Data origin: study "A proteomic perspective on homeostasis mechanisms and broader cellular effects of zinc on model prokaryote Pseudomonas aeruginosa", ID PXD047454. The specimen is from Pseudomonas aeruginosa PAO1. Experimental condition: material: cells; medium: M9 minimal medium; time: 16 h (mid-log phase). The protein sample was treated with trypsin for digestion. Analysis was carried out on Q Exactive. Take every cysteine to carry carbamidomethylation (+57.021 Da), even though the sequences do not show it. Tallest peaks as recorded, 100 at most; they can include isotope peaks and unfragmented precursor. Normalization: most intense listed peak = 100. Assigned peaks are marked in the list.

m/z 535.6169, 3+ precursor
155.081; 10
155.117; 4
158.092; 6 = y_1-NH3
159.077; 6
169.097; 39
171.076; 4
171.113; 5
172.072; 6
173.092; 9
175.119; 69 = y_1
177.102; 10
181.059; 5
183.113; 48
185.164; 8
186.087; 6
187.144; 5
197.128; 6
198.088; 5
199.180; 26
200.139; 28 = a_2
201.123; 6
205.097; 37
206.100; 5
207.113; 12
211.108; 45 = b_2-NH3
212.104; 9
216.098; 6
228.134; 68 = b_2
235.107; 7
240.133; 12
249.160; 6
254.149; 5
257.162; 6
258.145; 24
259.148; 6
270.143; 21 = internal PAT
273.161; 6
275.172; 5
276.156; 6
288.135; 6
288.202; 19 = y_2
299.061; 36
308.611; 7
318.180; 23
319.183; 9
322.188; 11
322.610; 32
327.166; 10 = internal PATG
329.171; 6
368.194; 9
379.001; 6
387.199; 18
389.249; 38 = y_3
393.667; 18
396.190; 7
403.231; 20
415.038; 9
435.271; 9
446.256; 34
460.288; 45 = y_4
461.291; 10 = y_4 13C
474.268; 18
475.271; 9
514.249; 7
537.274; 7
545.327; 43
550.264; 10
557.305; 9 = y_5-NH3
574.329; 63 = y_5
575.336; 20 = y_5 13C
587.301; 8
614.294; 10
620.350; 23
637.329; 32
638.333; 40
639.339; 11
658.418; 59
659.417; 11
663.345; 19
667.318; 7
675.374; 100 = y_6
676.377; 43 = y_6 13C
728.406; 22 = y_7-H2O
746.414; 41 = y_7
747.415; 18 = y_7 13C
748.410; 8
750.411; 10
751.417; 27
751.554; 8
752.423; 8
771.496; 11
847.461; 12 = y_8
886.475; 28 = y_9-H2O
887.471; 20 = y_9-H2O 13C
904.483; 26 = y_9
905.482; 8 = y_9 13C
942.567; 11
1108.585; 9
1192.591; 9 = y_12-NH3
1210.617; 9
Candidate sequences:
- LNPATGFGTATNATLR [confident, 99%]
Elemental formula: C69H113N21O23
Monoisotopic mass: 1603.8318 Da
Mass error: -1.8 ppm
Matched intensity: 43%
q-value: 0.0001
Species: Pseudomonas aeruginosa
Precursor neutral mass: 1603.829 Da
Order not shown by the fragments: L1-N2, P3-F7